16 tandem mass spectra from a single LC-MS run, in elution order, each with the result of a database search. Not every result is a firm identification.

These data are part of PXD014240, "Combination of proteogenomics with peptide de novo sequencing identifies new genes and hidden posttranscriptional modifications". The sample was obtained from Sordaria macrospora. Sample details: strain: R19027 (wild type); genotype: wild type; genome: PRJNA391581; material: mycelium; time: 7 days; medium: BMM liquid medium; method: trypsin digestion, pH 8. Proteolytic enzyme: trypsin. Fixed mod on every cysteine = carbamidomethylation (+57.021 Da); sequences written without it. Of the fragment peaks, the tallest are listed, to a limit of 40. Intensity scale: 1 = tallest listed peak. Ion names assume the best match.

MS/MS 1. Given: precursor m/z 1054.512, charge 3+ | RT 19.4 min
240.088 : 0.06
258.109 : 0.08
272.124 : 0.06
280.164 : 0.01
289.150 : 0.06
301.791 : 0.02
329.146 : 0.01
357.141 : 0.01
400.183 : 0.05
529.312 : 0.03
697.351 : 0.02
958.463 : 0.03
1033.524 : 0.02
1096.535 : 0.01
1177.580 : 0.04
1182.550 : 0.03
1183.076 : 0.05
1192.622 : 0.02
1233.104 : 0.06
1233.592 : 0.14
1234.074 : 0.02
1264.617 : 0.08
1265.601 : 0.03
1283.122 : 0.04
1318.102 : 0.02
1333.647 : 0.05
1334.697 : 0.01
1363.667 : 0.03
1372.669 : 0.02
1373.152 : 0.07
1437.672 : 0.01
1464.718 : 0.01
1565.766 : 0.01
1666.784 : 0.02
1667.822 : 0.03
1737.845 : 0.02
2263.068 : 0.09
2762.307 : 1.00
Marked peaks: 2762.307 [y28]; 2263.068 [y23]; 258.109 [internal-EQ]; 1264.617 [y13]; 1373.152 [y28-NH3++]; 272.124 [b3]; 1233.104 [y25++]; 400.183 [b4]; 1177.580 [y12]; 529.312 [y4]; 1182.550 [y24++]; 1363.667 [y14]; 1737.845 [y18]; 1372.669 [y28-H2O++]; 1033.524 [y10]; 697.351 [b7]; 329.146 [internal-AEQ]; 1565.766 [y16]; 1464.718 [y15]
Interpretation: AAEQPTVTTGTETHATTTVSGSGSASTTPERK (0.90)
Mods: none
Protein's organism: Sordaria macrospora
Measured neutral mass: 3160.514 Da

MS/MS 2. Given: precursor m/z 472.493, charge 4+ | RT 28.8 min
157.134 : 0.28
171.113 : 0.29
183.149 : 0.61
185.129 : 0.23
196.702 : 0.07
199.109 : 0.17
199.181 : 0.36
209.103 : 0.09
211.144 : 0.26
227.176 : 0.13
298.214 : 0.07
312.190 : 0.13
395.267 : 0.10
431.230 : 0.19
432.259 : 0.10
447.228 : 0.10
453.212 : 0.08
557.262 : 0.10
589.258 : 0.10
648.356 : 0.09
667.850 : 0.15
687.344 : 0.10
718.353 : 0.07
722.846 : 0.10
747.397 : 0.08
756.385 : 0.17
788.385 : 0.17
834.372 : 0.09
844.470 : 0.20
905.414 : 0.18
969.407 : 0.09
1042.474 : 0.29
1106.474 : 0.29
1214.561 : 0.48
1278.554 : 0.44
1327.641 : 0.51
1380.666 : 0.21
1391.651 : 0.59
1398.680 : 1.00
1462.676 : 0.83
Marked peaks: 1398.680 [y13-CH4SO]; 1462.676 [y13]; 1391.651 [y12]; 1327.641 [y12-CH4SO]; 1214.561 [y11-CH4SO]; 1278.554 [y11]; 1042.474 [y9-CH4SO]; 171.113 [a2]; 1106.474 [y9]; 905.414 [y8-CH4SO]; 788.385 [y14++]; 199.109 [b2]; 756.385 [y14-CH4SO++]; 312.190 [b3]; 557.262 [y10-CH4SO++]; 395.267 [internal-PIIA]; 432.259 [y3]; 589.258 [y10++]; 722.846 [y13-H2O++]; 687.344 [y6-CH4SO]; 447.228 [y16++++]; 834.372 [y7-CH4SO]; 969.407 [y8]; 298.214 [internal-IIA]
Interpretation: TPIIALTAHAM[Oxidation]M[Oxidation]GDREK (0.99)
Mods: oxidation on M11 and oxidation on M12
Protein's organism: Sordaria macrospora
Measured neutral mass: 1885.943 Da

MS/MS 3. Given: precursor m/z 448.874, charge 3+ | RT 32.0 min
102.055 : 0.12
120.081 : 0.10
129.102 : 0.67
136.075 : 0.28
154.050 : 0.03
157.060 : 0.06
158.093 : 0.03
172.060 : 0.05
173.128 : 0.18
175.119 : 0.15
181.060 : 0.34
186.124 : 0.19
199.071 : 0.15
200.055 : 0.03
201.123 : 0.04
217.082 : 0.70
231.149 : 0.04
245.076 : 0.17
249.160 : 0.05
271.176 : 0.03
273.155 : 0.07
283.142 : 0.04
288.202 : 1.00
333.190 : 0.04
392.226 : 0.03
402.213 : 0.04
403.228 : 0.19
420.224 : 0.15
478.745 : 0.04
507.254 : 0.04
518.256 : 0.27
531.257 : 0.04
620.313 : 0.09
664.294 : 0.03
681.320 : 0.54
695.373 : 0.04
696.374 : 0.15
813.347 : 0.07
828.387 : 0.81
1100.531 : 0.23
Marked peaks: 288.202 [y2]; 828.387 [y6]; 217.082 [a2]; 681.320 [y5]; 136.075 [imm(Y)]; 518.256 [y4]; 1100.531 [y9]; 186.124 [internal-GK]; 403.228 [y3]; 245.076 [b2]; 175.119 [y1]; 420.224 [internal-SGKF]; 102.055 [imm(E)]; 120.081 [imm(F)]; 273.155 [internal-SGK]; 478.745 [y7++]; 507.254 [y8++]; 333.190 [internal-GKF]; 664.294 [b6]; 271.176 [y2-NH3]; 158.093 [y1-NH3]
Interpretation: DESGKFYDDLR (0.99)
Mods: none
Protein's organism: Sordaria macrospora
Measured neutral mass: 1343.600 Da

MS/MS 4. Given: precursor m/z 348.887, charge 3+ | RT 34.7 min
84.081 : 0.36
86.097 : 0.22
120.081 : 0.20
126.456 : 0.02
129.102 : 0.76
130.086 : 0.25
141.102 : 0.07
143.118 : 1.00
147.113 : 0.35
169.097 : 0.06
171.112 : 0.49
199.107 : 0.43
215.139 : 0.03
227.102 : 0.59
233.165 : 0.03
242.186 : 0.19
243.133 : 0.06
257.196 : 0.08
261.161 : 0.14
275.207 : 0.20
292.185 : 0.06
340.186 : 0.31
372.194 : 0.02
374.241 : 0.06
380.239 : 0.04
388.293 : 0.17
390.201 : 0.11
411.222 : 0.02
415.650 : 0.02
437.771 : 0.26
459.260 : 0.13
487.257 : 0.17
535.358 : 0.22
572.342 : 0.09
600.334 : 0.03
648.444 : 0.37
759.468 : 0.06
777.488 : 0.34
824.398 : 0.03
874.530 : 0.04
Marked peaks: 143.118 [a2]; 129.102 [y1-H2O]; 227.102 [internal-PE]; 171.112 [b2]; 199.107 [internal-PE-CO]; 648.444 [y5]; 84.081 [imm(K-NH3)]; 147.113 [y1]; 777.488 [y6]; 340.186 [internal-PEL]; 437.771 [y7++]; 130.086 [y1-NH3]; 535.358 [y4]; 86.097 [imm(L/I)]; 120.081 [imm(F)]; 275.207 [y2]; 242.186 [internal-LK]; 487.257 [internal-PELF]; 388.293 [y3]; 261.161 [internal-LF]; 390.201 [internal-ELF]; 257.196 [y2-H2O]; 141.102 [internal-AP-CO]; 759.468 [y6-H2O]; 243.133 [internal-EL]; 374.241 [internal-LFL]; 292.185 [y7+++]; 169.097 [internal-AP]; 874.530 [y7]; 380.239 [y6-H2O++]; 600.334 [internal-PELFL]; 233.165 [internal-LF-CO]; 215.139 [internal-EL-CO]; 372.194 [internal-ELF-H2O]; 411.222 [internal-APEL]
Interpretation: VAPELFLKK (0.99)
Mods: none
Protein's organism: Sordaria macrospora
Measured neutral mass: 1043.639 Da

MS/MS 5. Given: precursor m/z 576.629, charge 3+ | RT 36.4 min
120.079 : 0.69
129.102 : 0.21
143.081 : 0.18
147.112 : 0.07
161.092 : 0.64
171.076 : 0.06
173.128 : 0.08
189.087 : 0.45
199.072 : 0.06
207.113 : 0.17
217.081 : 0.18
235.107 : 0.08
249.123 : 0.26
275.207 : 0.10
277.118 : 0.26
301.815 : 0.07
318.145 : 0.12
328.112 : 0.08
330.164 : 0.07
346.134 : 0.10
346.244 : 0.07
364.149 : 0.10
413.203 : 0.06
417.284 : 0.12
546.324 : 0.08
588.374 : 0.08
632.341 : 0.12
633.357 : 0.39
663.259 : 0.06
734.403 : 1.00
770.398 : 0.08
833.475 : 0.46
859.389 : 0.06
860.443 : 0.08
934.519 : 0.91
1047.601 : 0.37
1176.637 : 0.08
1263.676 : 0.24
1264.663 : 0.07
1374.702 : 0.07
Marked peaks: 734.403 [y7]; 934.519 [y9]; 120.079 [imm(F)]; 161.092 [a2]; 833.475 [y8]; 189.087 [b2]; 633.357 [y6]; 1047.601 [y10]; 249.123 [internal-FE-CO]; 277.118 [internal-FE]; 1263.676 [y12]; 129.102 [y1-H2O]; 217.081 [internal-ES]; 143.081 [internal-AA]; 207.113 [internal-SF-CO]; 632.341 [y12++]; 417.284 [y4]; 318.145 [b3-H2O]; 275.207 [y2]; 364.149 [internal-SFE]; 546.324 [y5]; 770.398 [y14++]; 1176.637 [y11]; 235.107 [internal-SF]; 346.244 [y3]; 330.164 [internal-SEL]; 147.112 [y1]; 1374.702 [y13-H2O]; 171.076 [b2-H2O]; 199.072 [internal-ES-H2O]; 663.259 [b6-H2O]
Interpretation: TSFESELTVTSEAAKK (0.99)
Mods: none
Protein's organism: Sordaria macrospora
Measured neutral mass: 1726.865 Da

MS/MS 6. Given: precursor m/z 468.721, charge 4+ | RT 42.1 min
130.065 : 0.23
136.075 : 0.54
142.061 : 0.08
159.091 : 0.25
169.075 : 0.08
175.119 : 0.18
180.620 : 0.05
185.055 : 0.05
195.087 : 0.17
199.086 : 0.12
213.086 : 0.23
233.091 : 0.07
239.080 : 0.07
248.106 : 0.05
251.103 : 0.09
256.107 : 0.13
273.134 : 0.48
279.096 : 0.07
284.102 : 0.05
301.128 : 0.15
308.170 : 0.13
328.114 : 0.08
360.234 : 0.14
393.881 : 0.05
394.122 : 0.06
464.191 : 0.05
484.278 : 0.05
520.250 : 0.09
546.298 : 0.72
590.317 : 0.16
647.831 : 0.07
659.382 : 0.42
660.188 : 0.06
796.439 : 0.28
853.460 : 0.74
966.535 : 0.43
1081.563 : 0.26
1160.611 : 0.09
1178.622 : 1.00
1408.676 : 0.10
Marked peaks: 1178.622 [y11]; 853.460 [y8]; 546.298 [y5]; 136.075 [imm(Y)]; 273.134 [a2]; 966.535 [y9]; 659.382 [y6]; 796.439 [y7]; 1081.563 [y10]; 159.091 [imm(W)]; 213.086 [internal-DP]; 175.119 [y1]; 195.087 [internal-GH]; 301.128 [b2]; 360.234 [y3]; 308.170 [internal-IGH]; 1408.676 [y13]; 1160.611 [y11-H2O]; 520.250 [internal-PDIGH]; 251.103 [internal-YD-CO]; 328.114 [internal-DDP]; 279.096 [internal-YD]; 394.122 [internal-YDD]; 464.191 [b3]; 180.620 [y3++]; 284.102 [b2-NH3]
Interpretation: NWYDDPDIGHIGEGKR (0.99)
Mods: none
Protein's organism: Sordaria macrospora
Measured neutral mass: 1870.855 Da

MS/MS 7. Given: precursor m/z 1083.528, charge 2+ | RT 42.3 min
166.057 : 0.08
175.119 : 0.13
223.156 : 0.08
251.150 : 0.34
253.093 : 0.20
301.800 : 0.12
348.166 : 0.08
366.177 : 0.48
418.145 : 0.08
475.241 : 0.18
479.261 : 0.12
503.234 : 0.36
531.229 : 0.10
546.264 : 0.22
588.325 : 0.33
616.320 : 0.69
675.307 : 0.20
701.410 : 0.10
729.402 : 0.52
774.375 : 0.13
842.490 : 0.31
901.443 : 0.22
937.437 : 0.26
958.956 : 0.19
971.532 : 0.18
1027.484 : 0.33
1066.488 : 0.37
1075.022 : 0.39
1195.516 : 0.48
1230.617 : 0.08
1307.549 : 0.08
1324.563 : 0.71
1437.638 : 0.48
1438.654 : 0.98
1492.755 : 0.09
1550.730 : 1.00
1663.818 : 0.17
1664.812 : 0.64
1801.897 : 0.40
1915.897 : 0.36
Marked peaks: 1550.730 [y12]; 1324.563 [y10]; 616.320 [b5]; 729.402 [b6]; 366.177 [b3]; 1437.638 [y11]; 1195.516 [y9]; 1075.022 [p-NH3++]; 1066.488 [y8]; 1915.897 [y15]; 503.234 [b4]; 251.150 [b2]; 588.325 [a5]; 842.490 [b7]; 937.437 [y7]; 546.264 [y4]; 253.093 [internal-HD]; 675.307 [y5]; 475.241 [a4]; 971.532 [b8]; 1663.818 [y13]; 774.375 [y6]; 175.119 [y1]; 479.261 [internal-DHLL]; 701.410 [a6]; 1307.549 [y10-NH3]; 223.156 [a2]; 348.166 [b3-H2O]
Interpretation: IHDHLLLEEEYVENQER (0.99)
Mods: none
Protein's organism: Sordaria macrospora
Measured neutral mass: 2165.041 Da

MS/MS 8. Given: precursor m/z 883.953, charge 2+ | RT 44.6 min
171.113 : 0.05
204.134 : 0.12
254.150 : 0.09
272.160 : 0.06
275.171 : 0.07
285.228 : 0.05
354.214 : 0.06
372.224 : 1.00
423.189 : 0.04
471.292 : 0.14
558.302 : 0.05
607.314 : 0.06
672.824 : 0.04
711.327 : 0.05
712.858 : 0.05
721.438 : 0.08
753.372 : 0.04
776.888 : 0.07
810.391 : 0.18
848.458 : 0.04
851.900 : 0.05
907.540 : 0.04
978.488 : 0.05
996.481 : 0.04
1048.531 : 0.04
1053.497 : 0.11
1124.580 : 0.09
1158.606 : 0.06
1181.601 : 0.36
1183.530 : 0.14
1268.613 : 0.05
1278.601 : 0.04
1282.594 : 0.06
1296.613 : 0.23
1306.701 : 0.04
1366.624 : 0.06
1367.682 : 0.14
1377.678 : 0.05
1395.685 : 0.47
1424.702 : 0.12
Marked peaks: 372.224 [y4]; 1395.685 [b14]; 1181.601 [y12]; 1296.613 [b13]; 471.292 [y5]; 1183.530 [b12]; 1367.682 [y13]; 204.134 [y2]; 1424.702 [y14]; 254.150 [b3-H2O]; 1124.580 [y11]; 721.438 [y7]; 275.171 [y3]; 776.888 [y16++]; 354.214 [y4-H2O]; 272.160 [b3]; 1268.613 [a13]; 712.858 [y14++]; 1377.678 [b14-H2O]; 1278.601 [b13-H2O]; 907.540 [y9]
Interpretation: LTGAGWGGCSVHLVPAGK (0.99)
Mods: only the fixed ones
Protein's organism: Sordaria macrospora
Measured neutral mass: 1765.891 Da
Further peaks fit a co-eluting peptide: AVTESDDAELQALM[Oxidation]EK [z=2] - 171.113 [b2]; 423.189 [y3]; 607.314 [y5]; 848.458 [y7]; 1048.531 [y9]

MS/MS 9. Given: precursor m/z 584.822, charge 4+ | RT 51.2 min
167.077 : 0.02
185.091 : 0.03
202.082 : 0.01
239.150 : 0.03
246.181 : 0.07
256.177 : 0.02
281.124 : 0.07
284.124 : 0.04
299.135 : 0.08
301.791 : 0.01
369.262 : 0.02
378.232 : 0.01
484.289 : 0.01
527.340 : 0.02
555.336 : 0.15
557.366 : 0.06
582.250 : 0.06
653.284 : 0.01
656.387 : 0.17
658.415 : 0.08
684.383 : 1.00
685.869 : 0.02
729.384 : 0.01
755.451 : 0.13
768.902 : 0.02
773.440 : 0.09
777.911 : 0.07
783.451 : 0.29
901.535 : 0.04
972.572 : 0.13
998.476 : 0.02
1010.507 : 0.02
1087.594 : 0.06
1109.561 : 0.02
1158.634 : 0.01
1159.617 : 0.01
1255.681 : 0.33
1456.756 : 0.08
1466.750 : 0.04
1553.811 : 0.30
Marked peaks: 684.383 [b5]; 1255.681 [y12]; 1553.811 [y15]; 783.451 [b6]; 656.387 [a5]; 555.336 [b4]; 755.451 [a6]; 972.572 [y9]; 773.440 [y7]; 299.135 [internal-PSN]; 658.415 [y6]; 1456.756 [y14]; 281.124 [internal-PSN-H2O]; 246.181 [y2]; 1087.594 [y10]; 582.250 [internal-PSNPAD]; 557.366 [y5]; 901.535 [y8]; 284.124 [internal-PAD]; 185.091 [internal-PS]; 239.150 [b2-NH3]; 256.177 [b2]; 768.902 [y15-NH3++]; 369.262 [b3]; 202.082 [internal-SN]; 1158.634 [y11]
Interpretation: VRLWEVPSNPADAKDTPTIVK (0.99)
Mods: none
Protein's organism: Sordaria macrospora
Measured neutral mass: 2335.259 Da

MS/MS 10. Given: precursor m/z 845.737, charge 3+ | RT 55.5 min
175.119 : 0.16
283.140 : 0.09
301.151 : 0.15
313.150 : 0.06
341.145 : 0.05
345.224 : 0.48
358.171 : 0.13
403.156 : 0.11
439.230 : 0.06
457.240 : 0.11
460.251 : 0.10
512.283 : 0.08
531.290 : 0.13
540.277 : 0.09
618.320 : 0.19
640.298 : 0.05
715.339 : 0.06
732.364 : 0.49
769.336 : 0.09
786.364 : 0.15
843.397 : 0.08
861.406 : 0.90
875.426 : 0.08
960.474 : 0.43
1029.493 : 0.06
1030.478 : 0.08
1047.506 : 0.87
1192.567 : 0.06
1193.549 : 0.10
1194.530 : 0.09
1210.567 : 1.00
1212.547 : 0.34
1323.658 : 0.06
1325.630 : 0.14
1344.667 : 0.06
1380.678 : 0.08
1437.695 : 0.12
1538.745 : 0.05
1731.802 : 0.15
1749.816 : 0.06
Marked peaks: 1210.567 [y11]; 861.406 [y8]; 1047.506 [y10]; 732.364 [y7]; 345.224 [y3]; 960.474 [y9]; 1212.547 [b13]; 618.320 [y6]; 175.119 [y1]; 786.364 [b8]; 301.151 [b3]; 1325.630 [b14]; 358.171 [b4]; 531.290 [y5]; 1437.695 [y14]; 457.240 [b5]; 1193.549 [y11-NH3]; 460.251 [y4]; 1194.530 [b13-H2O]; 283.140 [b3-H2O]; 540.277 [internal-PNTGGI]; 769.336 [b8-NH3]; 843.397 [y8-H2O]; 875.426 [y17++]; 1380.678 [y13]; 1030.478 [y10-NH3]; 1029.493 [y10-H2O]; 313.150 [internal-PNT]; 439.230 [b5-H2O]; 715.339 [y7-NH3]; 1192.567 [y11-H2O]; 1323.658 [y12]; 341.145 [b4-NH3]; 1538.745 [y15]; 640.298 [b7-NH3]
Interpretation: NSVGVAEEPNTGGIYSVENSADGIR (0.99)
Mods: none
Protein's organism: Sordaria macrospora
Measured neutral mass: 2534.189 Da

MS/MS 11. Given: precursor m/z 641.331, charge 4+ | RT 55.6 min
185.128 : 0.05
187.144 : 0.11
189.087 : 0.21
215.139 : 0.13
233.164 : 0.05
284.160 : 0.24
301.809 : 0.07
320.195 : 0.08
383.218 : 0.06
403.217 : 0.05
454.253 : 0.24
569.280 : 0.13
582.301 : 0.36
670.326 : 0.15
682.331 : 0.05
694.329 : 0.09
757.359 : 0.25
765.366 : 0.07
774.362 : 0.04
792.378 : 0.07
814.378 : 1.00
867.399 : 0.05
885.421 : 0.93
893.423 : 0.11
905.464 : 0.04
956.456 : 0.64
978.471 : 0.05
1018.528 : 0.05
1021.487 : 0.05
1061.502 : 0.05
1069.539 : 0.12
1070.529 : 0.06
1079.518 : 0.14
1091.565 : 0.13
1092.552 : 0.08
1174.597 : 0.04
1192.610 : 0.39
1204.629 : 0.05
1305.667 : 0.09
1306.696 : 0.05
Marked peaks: 814.378 [y8]; 885.421 [y9]; 956.456 [y10]; 757.359 [y7]; 454.253 [y4]; 284.160 [b3-H2O]; 189.087 [b2]; 670.326 [y6]; 569.280 [y5]; 215.139 [internal-TI]; 1069.539 [y11]; 187.144 [internal-TI-CO]; 383.218 [y3]; 867.399 [y9-H2O]; 682.331 [b13-NH3++]; 403.217 [b4]; 185.128 [internal-LA]
Interpretation: STITSVAWHPNSVLLAAGSTDAHAR (0.90)
Mods: none
Protein's organism: Sordaria macrospora
Measured neutral mass: 2561.295 Da

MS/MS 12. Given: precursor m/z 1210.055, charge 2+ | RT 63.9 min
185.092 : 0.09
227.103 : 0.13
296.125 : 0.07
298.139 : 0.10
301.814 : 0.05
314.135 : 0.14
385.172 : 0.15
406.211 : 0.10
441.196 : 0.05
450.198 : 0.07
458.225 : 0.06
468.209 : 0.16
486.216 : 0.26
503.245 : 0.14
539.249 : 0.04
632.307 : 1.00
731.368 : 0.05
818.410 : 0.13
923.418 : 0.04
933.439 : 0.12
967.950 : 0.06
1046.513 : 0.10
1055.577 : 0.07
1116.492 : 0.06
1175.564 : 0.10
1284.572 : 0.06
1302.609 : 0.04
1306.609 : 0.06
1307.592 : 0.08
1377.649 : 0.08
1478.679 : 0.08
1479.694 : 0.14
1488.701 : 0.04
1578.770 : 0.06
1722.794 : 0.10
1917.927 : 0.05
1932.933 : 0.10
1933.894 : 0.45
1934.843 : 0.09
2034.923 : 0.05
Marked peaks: 632.307 [y5]; 1933.894 [y18]; 486.216 [b5]; 468.209 [b5-H2O]; 385.172 [b4]; 314.135 [b3]; 1479.694 [y13 iso1]; 227.103 [internal-PE]; 818.410 [y7]; 933.439 [y8]; 1175.564 [y10]; 406.211 [y3]; 1046.513 [y9]; 298.139 [internal-PEA]; 185.092 [b2]; 1478.679 [y13]; 1377.649 [y12]; 296.125 [b3-H2O]; 458.225 [a5]; 1306.609 [y11]; 731.368 [y6]; 2034.923 [y19]; 923.418 [b10-H2O]
Interpretation: SPEATPDGSVTAMELDSVPEMQK (0.99)
Mods: none
Protein's organism: Sordaria macrospora
Measured neutral mass: 2418.095 Da

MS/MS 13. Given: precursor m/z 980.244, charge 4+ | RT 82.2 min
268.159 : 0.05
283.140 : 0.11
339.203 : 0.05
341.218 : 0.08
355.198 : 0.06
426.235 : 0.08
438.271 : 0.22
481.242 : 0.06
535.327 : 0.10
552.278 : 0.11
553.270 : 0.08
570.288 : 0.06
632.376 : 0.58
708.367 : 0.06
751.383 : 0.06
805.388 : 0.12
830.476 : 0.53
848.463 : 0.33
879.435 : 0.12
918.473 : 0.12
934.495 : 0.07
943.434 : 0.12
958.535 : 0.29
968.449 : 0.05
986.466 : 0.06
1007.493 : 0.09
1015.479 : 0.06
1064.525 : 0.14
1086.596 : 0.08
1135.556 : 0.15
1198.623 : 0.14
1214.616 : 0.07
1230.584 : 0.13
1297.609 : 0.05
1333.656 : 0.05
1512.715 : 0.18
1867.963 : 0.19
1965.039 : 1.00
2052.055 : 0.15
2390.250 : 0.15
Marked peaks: 1965.039 [y20]; 632.376 [y6]; 830.476 [y8]; 958.535 [y10]; 438.271 [y4]; 1867.963 [y19]; 1512.715 [b15]; 2052.055 [y21]; 1230.584 [b12]; 552.278 [b6-H2O]; 283.140 [internal-PGQ]; 535.327 [y5]; 1086.596 [y11]; 341.218 [y3]; 934.495 [y19++]; 570.288 [b6]; 355.198 [internal-PSVA]; 481.242 [b5-H2O]; 986.466 [b10]; 968.449 [b10-H2O]
Interpretation: NTPSVAPMTSPFPGQP[Oxidation]GIASPPPTGGPFQQGAPTPPPPPK (0.45) / NTPSVAPM[Oxidation]TSPFPGQPGIASPPPTGGPFQQGAPTPPPPPK (0.25) / NTPSVAPMTSPFP[Oxidation]GQPGIASPPPTGGPFQQGAPTPPPPPK (0.15)
Too few site-determining ions to place the modification firmly.
Protein's organism: Sordaria macrospora
Measured neutral mass: 3916.947 Da

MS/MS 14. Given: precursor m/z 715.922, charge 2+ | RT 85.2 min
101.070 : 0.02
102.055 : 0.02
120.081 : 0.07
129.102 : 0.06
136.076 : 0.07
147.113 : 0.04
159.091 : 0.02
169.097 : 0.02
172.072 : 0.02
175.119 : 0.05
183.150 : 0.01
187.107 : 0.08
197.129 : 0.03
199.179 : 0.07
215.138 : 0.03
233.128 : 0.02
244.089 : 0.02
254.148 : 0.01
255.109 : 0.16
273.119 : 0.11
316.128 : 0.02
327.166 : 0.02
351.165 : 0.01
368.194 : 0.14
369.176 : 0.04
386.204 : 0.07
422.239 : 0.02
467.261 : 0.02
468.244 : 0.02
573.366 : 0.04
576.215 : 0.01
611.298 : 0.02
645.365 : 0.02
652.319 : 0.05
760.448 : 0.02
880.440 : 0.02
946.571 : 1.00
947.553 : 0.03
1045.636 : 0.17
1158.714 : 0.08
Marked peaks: 946.571 [y8]; 1045.636 [y9]; 255.109 [b3-H2O]; 368.194 [b4-H2O]; 273.119 [b3]; 187.107 [internal-VS]; 1158.714 [y10]; 136.076 [imm(Y)]; 386.204 [b4]; 175.119 [y1]; 369.176 [b4-NH3]; 573.366 [y5]; 197.129 [internal-VP]; 215.138 [internal-TL]; 172.072 [b2]; 468.244 [b5-NH3]; 467.261 [b5-H2O]; 169.097 [internal-VS-H2O]
Interpretation: NGTLVPYIVSLVR (0.99)
Mods: none
Protein's organism: Sordaria macrospora
Measured neutral mass: 1429.829 Da

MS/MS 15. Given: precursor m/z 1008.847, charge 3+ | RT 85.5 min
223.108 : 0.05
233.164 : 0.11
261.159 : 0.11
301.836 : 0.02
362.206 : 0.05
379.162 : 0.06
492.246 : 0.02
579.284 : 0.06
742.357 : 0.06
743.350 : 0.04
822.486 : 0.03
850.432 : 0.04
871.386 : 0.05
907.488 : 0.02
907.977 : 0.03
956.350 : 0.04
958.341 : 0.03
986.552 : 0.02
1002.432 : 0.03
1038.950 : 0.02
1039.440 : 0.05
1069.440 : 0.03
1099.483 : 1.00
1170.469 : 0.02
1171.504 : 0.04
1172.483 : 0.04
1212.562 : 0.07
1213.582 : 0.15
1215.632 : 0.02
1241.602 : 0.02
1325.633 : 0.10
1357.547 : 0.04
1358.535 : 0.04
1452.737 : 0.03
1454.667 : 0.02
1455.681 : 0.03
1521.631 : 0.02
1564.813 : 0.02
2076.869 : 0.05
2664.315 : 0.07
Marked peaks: 1099.483 [y9]; 261.159 [b2]; 233.164 [a2]; 1325.633 [y11]; 1212.562 [y10]; 579.284 [y5]; 742.357 [y6]; 871.386 [y7]; 362.206 [b3]; 850.432 [b14++]; 1002.432 [y8]; 822.486 [b7]
Interpretation: IFTPLLHYLDDNKEIIPMEYPYGSR (0.90)
Mods: none
Protein's organism: Sordaria macrospora
Measured neutral mass: 3023.519 Da

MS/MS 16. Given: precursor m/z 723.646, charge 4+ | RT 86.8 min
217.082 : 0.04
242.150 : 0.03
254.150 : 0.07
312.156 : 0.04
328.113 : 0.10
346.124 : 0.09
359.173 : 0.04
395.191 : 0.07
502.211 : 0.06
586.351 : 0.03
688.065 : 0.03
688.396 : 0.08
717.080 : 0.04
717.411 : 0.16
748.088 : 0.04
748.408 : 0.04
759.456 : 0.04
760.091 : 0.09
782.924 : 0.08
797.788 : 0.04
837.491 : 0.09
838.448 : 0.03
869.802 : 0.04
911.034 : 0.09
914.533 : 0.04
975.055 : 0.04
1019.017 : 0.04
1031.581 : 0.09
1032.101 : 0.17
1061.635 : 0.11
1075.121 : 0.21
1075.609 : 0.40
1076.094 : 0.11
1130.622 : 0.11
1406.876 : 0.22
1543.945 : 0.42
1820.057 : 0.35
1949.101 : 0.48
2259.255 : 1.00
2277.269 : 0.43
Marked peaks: 2259.255 [y20-H2O]; 1949.101 [y17]; 2277.269 [y20]; 1543.945 [y14]; 1820.057 [y16]; 1406.876 [y13]; 1075.121 [y19++]; 1130.622 [y20-NH3++]; 328.113 [internal-EDT-H2O]; 1031.581 [y18++]; 346.124 [internal-EDT]; 837.491 [y8-NH3]; 502.211 [b5]; 717.080 [y19+++]; 975.055 [y17++]; 217.082 [internal-DT]; 242.150 [internal-IQ]; 688.065 [y18+++]
Interpretation: GVEDTIQSLEFEHGIILRPGLILGER (0.90)
Mods: none
Protein's organism: Sordaria macrospora
Measured neutral mass: 2890.555 Da